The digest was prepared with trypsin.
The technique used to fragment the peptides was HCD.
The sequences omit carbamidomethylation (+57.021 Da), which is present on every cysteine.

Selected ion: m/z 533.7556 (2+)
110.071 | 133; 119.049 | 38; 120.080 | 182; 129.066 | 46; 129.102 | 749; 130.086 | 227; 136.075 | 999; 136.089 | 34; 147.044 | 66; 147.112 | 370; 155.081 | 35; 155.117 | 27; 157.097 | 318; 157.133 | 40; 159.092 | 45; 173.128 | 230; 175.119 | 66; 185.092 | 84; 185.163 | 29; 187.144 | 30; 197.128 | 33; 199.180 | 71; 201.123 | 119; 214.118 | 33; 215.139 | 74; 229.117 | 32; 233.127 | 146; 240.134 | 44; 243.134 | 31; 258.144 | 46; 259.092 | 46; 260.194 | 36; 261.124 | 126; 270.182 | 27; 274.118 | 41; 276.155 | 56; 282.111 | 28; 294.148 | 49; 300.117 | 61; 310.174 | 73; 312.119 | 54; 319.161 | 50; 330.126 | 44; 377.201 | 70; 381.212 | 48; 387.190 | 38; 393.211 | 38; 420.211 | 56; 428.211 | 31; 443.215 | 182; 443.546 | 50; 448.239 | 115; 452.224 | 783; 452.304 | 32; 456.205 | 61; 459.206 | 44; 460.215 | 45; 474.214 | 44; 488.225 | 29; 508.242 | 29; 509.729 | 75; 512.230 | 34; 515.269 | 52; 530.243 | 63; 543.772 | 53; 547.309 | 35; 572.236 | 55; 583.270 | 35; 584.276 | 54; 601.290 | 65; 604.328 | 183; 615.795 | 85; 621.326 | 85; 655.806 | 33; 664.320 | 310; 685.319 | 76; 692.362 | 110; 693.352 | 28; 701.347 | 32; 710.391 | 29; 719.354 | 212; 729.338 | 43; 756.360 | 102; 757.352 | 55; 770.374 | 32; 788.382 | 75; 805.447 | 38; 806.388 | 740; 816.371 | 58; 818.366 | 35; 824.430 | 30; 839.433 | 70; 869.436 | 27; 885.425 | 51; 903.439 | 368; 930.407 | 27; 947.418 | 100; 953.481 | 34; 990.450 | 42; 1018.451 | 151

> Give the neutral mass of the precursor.
1065.497 Da. Working: subtract the proton mass 1.00728 from the m/z, then multiply by 2.

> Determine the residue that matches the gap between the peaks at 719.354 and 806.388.
Here the gap is 87.034, a match for serine (S) with its residue mass of 87.032.

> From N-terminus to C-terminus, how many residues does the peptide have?
10 amino acid residues.

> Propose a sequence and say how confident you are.
YPSDGVATEK
ID confidence: near certain

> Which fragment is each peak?
y1-18 129.102
y1-17 130.086
Y immonium 136.075
y1 147.112
internal-GV 157.097
internal-PS 185.092
a2 233.127
y2-18 258.144
b2 261.124
y2 276.155
internal-PSD-18 282.111
internal-PSD 300.117
y3 377.201
y9-18(2+) 443.215
y4 448.239
y9(2+) 452.224
internal-PSDGV 456.205
y5 547.309
y6 604.328
y7-18 701.347
y7 719.354
y8-18 788.382
y8 806.388
y9-18 885.425
y9 903.439

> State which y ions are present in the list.
y1, y2, y3, y4, y5, y6, y7, y8 and y9.

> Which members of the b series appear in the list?
b2.

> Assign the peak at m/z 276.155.
m/z 276.155: y2, the last 2 residues (EK), charge 1+.